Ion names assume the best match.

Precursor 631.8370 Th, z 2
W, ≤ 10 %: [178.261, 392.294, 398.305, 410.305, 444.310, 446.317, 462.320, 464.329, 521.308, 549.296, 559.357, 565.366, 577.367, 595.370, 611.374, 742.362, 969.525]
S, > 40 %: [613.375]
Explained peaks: 521.308 = y4, 549.296 = b10^2, 742.362 = b7, 969.525 = b9
Candidate peptides:
1. AEDIEALKVQF | 90%
Modified residues: none
Monoisotopic mass: 1261.6554 Da
Mass error: +3.2 ppm
Share of listed intensity explained: 5%
Taxon: Homo sapiens
Order taken from the database: A1-L7, K8-V9

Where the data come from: Origin (species): Homo sapiens. Immunopeptidomics atlas of medulloblastoma: HLA class I and class II peptides were immunoprecipitated from tumors of patients and sequenced by LC-MS/MS to find tumor-associated antigens, compared against a benign immunopeptidome database and integrated with transcriptomic and epigenetic data. Each tumor gives HLA class I and, for some, class II eluates, often with repeated injections. Sample conditions: material: brain tumor tissue; clinical group: medulloblastoma; extract: HLA class I immunoprecipitation (W6/32). The spectra come from peptides that were not subjected to protease digestion. Spectra were acquired by CID fragmentation; the instrument was Orbitrap Fusion Lumos.